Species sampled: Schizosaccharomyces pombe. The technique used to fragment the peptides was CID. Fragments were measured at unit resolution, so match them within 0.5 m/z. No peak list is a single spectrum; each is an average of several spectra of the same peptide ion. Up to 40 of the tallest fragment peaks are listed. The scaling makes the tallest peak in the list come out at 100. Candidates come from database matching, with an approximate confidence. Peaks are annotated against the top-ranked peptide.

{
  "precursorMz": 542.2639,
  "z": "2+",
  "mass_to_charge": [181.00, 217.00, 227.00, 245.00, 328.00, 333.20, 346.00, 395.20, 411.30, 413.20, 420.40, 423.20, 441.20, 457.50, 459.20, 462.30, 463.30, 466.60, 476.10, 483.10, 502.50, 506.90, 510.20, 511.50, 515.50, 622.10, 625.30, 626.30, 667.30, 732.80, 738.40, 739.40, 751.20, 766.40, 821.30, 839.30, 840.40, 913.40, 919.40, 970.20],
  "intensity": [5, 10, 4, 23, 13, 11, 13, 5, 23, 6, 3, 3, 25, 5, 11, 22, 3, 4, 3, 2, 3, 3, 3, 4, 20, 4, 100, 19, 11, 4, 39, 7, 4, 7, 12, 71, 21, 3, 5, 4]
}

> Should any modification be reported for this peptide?
Modifications to report: none.

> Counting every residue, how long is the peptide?
The peptide is 9 residues long.

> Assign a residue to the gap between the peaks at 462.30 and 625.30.
That is a gap of 163.00, so it matches tyrosine (Y) (residue mass 163.06).

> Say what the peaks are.
217.00 a2, 227.00 b2-H2O, 245.00 b2, 328.00 b3-H2O, 333.20 y3, 346.00 b3, 411.30 y7-H2O++, 420.40 y7++, 441.20 b4-H2O, 459.20 b4, 462.30 y4, 463.30 y4 iso1, 622.10 b5, 625.30 y5, 626.30 y5 iso1, 738.40 y6, 739.40 y6 iso1, 751.20 b6, 821.30 y7-H2O or b7-NH3, 839.30 y7, 840.40 y7 iso1, 919.40 b8-H2O

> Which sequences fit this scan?
DETLYESVK (very high, 99%)

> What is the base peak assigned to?
The ion observed at m/z 625.30 is y5. It represents the last 5 residues (YESVK), charge 1+.